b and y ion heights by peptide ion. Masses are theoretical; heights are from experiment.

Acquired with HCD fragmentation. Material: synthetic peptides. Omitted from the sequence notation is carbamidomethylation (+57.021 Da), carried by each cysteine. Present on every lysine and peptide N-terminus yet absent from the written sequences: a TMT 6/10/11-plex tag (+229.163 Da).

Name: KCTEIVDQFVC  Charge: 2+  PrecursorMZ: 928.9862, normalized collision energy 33
    179.048=200 "y1"
    278.117=120 "y2"
    425.185=30 "y3"
    545.820=190 "b5^2"
    587.428=40 "b1"
    595.354=210 "b6^2"
    652.868=959 "b7^2"
    716.897=999 "b8^2"
    790.431=480 "b9^2"
    839.966=140 "b10^2"
    848.506=10 "b3"
    977.549=70 "b4"
    1090.633=80 "b5"
    1189.702=60 "b6"
    1304.728=100 "b7"
    1432.787=50 "b8"
    1579.855=20 "b9"

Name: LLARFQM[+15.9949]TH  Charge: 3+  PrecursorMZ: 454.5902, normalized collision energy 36
    156.077=999 "y1"
    257.124=90 "y2"
    342.242=160 "b4^2"
    343.254=170 "b1"
    404.160=20 "y3"
    415.776=70 "b5^2"
    456.338=190 "b2"
    479.805=380 "b6^2"
    527.375=110 "b3"
    553.323=60 "b7^2"
    603.847=40 "b8^2"
    830.545=10 "b5"

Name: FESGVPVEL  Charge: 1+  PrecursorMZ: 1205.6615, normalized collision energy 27
    377.239=30 "b1"
    457.266=60 "y4"
    506.281=70 "b2"
    593.313=50 "b3"
    650.335=160 "b4"
    749.403=999 "b5"
    846.456=20 "b6"
    945.524=90 "b7"
    1074.567=100 "b8"